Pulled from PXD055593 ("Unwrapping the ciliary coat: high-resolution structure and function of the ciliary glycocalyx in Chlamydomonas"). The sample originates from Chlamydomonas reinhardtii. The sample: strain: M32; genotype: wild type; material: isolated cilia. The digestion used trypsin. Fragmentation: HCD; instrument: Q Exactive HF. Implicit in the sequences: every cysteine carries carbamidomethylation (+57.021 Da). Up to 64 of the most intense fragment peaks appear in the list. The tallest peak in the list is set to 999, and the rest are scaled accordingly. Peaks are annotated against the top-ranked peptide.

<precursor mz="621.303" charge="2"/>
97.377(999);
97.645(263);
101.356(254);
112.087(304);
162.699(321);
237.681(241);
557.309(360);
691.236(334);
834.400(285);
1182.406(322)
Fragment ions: 557.309 y4 | 112.087 R-NH3 immonium
Potential peptides:
- [-17.0265]-QQRCEEPRR 0.60
Observed mass: 1240.591 Da